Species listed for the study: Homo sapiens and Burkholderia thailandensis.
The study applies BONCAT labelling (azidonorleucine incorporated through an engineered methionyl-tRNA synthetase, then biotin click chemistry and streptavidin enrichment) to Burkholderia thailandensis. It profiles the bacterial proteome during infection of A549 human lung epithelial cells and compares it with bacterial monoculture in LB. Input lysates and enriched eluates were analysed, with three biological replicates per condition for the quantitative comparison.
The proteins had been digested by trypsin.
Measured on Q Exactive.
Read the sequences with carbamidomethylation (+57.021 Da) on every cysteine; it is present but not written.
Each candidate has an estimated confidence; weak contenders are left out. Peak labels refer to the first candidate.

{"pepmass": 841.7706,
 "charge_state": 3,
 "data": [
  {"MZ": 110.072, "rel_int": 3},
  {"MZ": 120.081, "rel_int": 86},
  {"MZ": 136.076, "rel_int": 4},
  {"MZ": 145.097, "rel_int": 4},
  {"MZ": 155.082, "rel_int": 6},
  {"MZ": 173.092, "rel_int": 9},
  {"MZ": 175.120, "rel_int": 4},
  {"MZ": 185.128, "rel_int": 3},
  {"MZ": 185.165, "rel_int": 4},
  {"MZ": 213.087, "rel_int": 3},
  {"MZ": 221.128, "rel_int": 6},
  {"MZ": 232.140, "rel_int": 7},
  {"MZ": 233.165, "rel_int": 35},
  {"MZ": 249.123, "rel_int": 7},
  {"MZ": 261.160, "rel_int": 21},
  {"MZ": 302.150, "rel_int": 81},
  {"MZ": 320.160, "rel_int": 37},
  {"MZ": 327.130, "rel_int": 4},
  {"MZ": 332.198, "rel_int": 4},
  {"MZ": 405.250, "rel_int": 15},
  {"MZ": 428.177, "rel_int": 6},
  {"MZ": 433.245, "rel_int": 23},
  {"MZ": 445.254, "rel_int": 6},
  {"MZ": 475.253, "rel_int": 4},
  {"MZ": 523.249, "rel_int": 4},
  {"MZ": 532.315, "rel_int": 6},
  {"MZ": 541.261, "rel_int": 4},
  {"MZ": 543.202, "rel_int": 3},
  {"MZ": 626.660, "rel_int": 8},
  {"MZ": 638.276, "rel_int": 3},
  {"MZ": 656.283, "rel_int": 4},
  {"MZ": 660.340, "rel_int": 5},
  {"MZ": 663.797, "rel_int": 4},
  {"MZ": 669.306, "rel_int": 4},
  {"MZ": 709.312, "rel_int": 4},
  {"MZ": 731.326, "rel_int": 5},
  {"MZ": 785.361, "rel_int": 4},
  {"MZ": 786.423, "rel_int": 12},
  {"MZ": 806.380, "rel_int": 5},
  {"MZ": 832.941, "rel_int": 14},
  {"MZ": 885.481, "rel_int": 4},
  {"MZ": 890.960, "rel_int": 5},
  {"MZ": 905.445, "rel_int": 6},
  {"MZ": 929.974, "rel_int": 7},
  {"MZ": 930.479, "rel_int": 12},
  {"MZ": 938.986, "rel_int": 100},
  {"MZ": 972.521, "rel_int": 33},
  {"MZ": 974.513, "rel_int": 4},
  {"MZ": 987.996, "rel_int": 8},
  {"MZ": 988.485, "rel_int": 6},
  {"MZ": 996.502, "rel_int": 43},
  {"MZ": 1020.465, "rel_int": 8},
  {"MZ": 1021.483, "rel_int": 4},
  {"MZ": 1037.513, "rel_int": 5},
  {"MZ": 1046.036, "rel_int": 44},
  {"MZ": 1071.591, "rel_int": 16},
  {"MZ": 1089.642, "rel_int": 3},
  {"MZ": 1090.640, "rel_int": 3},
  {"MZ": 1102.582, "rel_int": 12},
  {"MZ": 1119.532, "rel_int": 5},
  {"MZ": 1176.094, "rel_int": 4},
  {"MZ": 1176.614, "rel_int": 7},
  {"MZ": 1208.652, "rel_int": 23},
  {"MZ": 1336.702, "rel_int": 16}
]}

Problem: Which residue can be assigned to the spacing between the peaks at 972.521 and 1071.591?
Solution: Gap of 99.070 observed, consistent with residue mass 99.068 for valine (V).

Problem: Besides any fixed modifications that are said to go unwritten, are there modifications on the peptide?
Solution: Negative.

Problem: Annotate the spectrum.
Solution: 110.07 imm. H, 120.08 imm. F, 145.10 a2, 155.08 b2-H2O, 173.09 b2, 175.12 y1, 213.09 int DP, 221.13 int TF-CO, 232.14 y2, 233.17 int FI-CO, 249.12 int TF, 261.16 int FI, 302.15 b3-H2O, 320.16 b3, 327.13 int PDN, 405.25 a4, 428.18 int PDNT, 433.25 b4, 445.25 y4, 475.25 int FIVD, 532.32 b5, 541.26 int PDNTI, 660.34 y12-NH3^2, 786.42 y7, 832.94 y15^2, 885.48 y8, 929.97 y17-H2O^2, 930.48 y17-NH3^2, 938.99 y17^2, 972.52 y9, 988.00 y18-NH3^2, 996.50 y18^2, 1037.51 y19-NH3^2, 1046.04 y19^2, 1071.59 y10, 1102.58 y20^2, 1176.09 y21^2, 1208.65 y11, 1336.70 y12

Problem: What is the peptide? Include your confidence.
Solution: ATFIVDPDNTIQHVSVNNLNVGR
Certainty: very strong

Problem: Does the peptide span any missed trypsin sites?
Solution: Count: 0.

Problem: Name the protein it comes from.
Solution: Alkyl hydroperoxide reductase C (C7S16_1087, A0AAW9CZJ1, Burkholderia thailandensis), residues 131 to 153.